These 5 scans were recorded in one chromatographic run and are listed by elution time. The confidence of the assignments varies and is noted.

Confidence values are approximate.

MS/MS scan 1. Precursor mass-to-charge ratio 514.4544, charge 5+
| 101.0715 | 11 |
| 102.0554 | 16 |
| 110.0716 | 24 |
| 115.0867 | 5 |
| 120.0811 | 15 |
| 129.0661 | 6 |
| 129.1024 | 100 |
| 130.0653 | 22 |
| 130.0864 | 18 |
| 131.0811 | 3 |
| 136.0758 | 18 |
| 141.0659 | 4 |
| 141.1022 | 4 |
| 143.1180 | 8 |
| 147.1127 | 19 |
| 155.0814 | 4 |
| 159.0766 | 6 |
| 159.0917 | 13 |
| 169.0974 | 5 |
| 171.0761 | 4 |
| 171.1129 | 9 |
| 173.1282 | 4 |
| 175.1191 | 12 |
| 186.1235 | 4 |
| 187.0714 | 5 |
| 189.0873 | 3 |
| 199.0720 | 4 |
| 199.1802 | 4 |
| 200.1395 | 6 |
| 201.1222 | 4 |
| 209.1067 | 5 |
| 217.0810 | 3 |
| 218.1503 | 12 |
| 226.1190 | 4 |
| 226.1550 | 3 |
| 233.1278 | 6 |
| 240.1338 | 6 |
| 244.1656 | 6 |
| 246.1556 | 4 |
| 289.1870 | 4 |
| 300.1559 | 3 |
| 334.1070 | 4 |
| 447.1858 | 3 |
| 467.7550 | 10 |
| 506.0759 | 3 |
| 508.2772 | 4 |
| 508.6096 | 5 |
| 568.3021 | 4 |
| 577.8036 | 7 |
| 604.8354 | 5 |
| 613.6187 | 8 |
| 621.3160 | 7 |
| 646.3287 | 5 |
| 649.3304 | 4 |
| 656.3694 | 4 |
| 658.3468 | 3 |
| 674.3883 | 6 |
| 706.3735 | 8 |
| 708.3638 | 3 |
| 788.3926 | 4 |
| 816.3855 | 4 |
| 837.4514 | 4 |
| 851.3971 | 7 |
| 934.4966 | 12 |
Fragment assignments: 147.1127: y1, 218.1503: y2, 289.1870: y3, 674.3883: y6, 837.4514: y7, 934.4966: y8, 467.7550: y8++, 171.1129: b2, 300.1559: b3, 447.1858: b4, 129.1024: y1-H2O, 130.0864: y1-NH3, 200.1395: y2-H2O, 201.1222: y2-NH3, 656.3694: y6-H2O, 143.1180: a2, 334.1070: int. GEM[Oxidation], 101.0715: imm Q, 102.0554: imm E, 136.0758: imm Y, 159.0917: imm W
Proposed sequence: LGEM[Oxidation]WSEQSAKDKQPYEQKAAK [high, 90%]

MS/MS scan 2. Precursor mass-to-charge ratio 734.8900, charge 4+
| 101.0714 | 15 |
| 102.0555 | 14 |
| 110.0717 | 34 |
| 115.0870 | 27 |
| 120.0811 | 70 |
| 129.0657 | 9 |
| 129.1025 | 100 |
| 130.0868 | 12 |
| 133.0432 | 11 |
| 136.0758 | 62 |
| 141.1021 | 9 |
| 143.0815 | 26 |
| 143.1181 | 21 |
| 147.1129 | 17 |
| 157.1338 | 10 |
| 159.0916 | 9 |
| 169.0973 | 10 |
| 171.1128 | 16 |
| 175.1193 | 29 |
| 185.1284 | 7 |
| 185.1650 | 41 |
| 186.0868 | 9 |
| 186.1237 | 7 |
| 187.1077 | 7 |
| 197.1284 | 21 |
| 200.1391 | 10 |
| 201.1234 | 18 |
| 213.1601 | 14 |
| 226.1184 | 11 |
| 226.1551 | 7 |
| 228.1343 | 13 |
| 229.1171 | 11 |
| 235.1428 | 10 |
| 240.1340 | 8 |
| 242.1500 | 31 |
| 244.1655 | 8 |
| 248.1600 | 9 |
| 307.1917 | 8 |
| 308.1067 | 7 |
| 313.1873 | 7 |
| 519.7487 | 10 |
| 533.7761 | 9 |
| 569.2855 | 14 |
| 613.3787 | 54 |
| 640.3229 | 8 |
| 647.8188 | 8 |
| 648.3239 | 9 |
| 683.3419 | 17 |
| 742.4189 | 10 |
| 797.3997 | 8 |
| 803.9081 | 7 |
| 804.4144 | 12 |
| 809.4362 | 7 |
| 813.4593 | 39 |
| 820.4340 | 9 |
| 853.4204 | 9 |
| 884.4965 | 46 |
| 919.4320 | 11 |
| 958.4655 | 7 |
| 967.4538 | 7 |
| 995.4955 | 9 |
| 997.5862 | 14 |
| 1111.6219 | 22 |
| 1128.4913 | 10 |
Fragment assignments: 175.1193: y1, 613.3787: y5, 307.1917: y5++, 742.4189: y6, 813.4593: y7, 884.4965: y8, 997.5862: y9, 1111.6219: y10, 101.0714: imm Q, 102.0555: imm E
Proposed sequence: [Acetyl]-AAVAGEDGRMIASQVVDINLAAEPKVNR [high, 90%]

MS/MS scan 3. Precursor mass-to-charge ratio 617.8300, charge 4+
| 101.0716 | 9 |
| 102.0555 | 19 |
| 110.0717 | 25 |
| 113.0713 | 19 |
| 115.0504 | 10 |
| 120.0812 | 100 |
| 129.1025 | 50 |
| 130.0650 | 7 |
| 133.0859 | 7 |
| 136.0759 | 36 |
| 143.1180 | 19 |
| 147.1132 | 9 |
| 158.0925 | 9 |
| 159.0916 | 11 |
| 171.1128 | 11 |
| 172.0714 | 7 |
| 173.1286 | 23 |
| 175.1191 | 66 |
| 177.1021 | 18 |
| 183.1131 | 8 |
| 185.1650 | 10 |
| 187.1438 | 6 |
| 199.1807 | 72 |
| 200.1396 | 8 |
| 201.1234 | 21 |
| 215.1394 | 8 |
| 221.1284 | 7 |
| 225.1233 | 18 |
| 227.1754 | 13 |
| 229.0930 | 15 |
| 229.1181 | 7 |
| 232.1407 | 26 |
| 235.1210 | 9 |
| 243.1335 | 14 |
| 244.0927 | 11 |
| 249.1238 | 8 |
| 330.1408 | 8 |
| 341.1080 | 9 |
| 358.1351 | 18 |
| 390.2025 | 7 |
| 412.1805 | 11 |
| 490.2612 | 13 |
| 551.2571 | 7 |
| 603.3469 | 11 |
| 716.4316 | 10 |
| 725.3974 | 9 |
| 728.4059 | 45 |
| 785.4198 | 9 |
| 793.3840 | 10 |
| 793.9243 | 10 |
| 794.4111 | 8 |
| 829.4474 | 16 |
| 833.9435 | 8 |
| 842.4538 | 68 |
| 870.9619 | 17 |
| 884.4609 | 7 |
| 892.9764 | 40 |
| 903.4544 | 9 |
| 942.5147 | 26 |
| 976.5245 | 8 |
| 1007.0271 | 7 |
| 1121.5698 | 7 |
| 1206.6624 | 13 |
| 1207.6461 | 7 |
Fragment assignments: 175.1191: y1, 490.2612: y4, 603.3469: y5, 716.4316: y6, 1206.6624: y10, 725.3974: y12++, 793.9243: y13++, 842.4538: y14++, 892.9764: y15++, 942.5147: y16++, 1007.0271: y17++, 1121.5698: y20++, 227.1754: b2, 158.0925: y1-NH3, 785.4198: y13-NH3++, 833.9435: y14-NH3++, 884.4609: y15-NH3++, 199.1807: a2, 115.0504: int. GG, 143.1180: int. IG-CO, 171.1128: int. IG, 173.1286: int. VT-CO, 183.1131: int. VT-H2O, 201.1234: int. VT, 229.1181: int. EV, 235.1210: int. PH, 102.0555: imm E, 110.0717: imm H, 136.0759: imm Y
Proposed sequence: IIGGN[Deamidated]EVTPHSRPYMVLLSLDR [very high, 98%]

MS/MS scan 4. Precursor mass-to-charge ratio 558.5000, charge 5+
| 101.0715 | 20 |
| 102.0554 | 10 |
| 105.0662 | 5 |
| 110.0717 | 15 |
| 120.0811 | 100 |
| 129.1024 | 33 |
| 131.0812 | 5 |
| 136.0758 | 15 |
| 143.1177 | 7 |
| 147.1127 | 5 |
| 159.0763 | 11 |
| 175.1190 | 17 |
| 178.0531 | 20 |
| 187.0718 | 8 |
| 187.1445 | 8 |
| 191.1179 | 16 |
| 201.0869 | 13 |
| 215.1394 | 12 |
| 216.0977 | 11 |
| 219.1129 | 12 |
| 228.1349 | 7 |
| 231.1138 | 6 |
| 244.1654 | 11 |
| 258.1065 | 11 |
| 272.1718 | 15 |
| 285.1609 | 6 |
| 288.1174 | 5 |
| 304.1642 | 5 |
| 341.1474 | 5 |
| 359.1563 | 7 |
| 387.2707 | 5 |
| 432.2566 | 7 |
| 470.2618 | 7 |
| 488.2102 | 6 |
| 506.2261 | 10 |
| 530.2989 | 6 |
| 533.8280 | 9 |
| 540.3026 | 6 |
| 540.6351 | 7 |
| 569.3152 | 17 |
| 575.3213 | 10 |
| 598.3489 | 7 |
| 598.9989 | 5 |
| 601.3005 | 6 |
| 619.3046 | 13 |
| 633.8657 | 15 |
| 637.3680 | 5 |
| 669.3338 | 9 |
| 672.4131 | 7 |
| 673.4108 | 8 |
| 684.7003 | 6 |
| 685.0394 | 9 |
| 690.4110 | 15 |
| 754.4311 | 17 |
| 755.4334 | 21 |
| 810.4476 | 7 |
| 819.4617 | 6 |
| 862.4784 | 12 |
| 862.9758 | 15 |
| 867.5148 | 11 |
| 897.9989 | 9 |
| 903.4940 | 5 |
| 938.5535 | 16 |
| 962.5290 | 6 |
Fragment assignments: 175.1190: y1, 304.1642: y2, 432.2566: y3, 569.3152: y4, 285.1609: y4++, 754.4311: y6, 867.5148: y7, 938.5535: y8, 533.8280: y9++, 598.3489: y10++, 633.8657: y11++, 690.4110: y12++, 862.4784: y15++, 575.3213: y15+++, 897.9989: y16++, 598.9989: y16+++, 215.1394: b2, 619.3046: b6, 810.4476: y14-NH3++, 962.5290: y17-H2O++, 601.3005: b6-H2O, 187.1445: a2, 244.1654: a3, 131.0812: int. TG-CO, 159.0763: int. TG, 187.0718: int. GE, 191.1179: int. AF-CO, 201.0869: int. EA, 216.0977: int. SQ, 219.1129: int. AF, 228.1349: int. VQ, 258.1065: int. QE, 288.1174: int. TGE, 359.1563: int. TGEA, 101.0715: imm Q, 102.0554: imm E, 110.0717: imm H, 120.0811: imm F, 755.4334: y6 iso1, 862.9758: y15++ iso1
Proposed sequence: ITGEAFVQFASQELAEKALGKHKER as its M+1 isotope [low, 60%]; ITGEAFVQ[Deamidated]FASQELAEKALGKHKER [very low, 25%]; none of these [very low, 15%]

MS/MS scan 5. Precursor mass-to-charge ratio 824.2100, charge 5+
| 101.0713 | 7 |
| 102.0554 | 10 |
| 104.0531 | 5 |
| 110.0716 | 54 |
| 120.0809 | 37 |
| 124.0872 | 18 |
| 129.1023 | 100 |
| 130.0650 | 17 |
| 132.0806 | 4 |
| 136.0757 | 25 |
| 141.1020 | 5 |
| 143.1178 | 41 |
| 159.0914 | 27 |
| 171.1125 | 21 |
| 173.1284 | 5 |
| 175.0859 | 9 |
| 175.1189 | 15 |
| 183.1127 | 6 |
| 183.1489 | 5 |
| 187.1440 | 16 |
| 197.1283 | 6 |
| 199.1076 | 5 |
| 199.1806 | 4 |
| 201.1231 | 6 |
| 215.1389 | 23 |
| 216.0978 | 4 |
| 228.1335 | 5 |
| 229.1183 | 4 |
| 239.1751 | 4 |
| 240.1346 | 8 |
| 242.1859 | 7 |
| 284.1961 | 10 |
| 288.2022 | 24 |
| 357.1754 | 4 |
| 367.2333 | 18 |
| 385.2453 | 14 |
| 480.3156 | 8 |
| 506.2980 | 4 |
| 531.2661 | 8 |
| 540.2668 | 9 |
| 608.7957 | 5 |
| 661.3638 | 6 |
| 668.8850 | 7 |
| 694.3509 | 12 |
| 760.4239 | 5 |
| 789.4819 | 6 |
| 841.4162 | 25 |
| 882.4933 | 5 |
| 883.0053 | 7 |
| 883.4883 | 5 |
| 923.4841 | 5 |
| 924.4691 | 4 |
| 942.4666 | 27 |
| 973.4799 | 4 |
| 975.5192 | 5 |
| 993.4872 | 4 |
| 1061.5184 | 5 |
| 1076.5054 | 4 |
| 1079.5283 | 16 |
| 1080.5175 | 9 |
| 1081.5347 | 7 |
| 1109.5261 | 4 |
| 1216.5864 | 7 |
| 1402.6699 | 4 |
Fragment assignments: 175.1189: y1, 288.2022: y2, 694.3509: y5, 841.4162: y6, 942.4666: y7, 1079.5283: y8, 540.2668: y8++, 1216.5864: y9, 608.7957: y9++, 1402.6699: y10, 171.1125: b2, 284.1961: b3, 385.2453: b4, 789.4819: b7, 1061.5184: y8-H2O, 531.2661: y8-H2O++, 367.2333: b4-H2O, 480.3156: b5-H2O, 975.5192: b17-H2O++, 143.1178: a2, 187.1440: int. LT-CO, 197.1283: int. LT-H2O, 215.1389: int. LT, 216.0978: int. TN, 242.1859: int. LK, 357.1754: int. NEL, 506.2980: int. TLKY, 102.0554: imm E, 104.0531: imm M, 110.0716: imm H, 120.0809: imm F, 136.0757: imm Y, 159.0914: imm W
Proposed sequence: GILTLKYPMEHGIITNWDDM[Oxidation]EKIWHHTFYNELR [low, 50%]; GILTLKYPM[Oxidation]EHGIITNWDDMEKIWHHTFYNELR [low, 40%]

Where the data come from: Organism(s): Homo sapiens. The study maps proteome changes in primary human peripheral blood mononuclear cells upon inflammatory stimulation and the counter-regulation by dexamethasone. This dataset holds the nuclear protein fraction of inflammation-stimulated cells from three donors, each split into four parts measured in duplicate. Conditions of this sample: material: peripheral blood mononuclear cells; treatment: inflammatory stimulation; extract: nuclear proteins; method: Q Exactive LC-MS/MS. Proteins were cut into peptides with trypsin. Spectra were acquired by HCD fragmentation.